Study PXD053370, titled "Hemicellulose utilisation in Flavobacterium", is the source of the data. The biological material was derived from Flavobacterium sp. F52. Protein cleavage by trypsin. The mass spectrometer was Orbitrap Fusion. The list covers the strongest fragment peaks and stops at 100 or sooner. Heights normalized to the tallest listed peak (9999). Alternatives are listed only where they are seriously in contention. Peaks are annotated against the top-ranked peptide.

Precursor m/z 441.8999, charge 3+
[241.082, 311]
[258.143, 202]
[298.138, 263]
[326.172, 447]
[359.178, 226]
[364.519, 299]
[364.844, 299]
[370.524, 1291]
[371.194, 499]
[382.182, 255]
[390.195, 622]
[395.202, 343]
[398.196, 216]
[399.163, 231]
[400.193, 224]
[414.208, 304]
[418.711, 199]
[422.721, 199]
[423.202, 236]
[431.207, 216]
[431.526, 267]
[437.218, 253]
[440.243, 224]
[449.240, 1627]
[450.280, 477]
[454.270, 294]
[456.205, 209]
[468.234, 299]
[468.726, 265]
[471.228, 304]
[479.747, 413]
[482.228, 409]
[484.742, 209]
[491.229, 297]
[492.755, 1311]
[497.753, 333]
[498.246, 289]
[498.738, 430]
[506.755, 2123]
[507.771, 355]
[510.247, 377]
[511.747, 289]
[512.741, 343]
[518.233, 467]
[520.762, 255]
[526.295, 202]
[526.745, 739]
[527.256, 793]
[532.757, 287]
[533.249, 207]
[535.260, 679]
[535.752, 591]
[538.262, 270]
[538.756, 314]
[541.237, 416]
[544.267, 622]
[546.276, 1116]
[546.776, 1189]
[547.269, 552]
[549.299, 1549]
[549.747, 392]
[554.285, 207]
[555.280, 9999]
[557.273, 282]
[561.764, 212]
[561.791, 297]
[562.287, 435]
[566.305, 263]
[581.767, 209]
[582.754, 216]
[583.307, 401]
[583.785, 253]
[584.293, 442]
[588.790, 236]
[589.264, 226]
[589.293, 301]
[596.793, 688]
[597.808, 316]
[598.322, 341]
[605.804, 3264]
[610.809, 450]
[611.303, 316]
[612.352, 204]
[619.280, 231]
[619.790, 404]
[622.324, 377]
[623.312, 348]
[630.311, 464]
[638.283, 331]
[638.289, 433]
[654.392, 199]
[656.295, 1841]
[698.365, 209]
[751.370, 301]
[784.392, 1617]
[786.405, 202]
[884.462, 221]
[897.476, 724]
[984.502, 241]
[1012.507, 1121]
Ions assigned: 258.143 = y2-H2O | 326.172 = PDL internal | 370.524 = y9+++ | 390.195 = y3 | 395.202 = KEH internal | 449.240 = y7++ | 497.753 = y8-H2O++ | 498.246 = y8-NH3++ | 506.755 = y8++ | 527.256 = y4 | 546.276 = y9-H2O++ | 546.776 = y9-H2O++ isotope | 555.280 = y9++ | 583.307 = PDLKE internal | 589.293 = b10++ | 596.793 = y10-H2O++ | 605.804 = y10++ | 638.289 = y5-H2O | 656.295 = y5 | 784.392 = y6 | 897.476 = y7 | 1012.507 = y8
Match: ITPDLKEHNEK [very strong, 99%]
Mods: none; Molecular formula: C57H94N16O20; Precursor error: -3.9 ppm; Backbone bonds with an ion: 9 of 10; Measured neutral mass: 1322.678 Da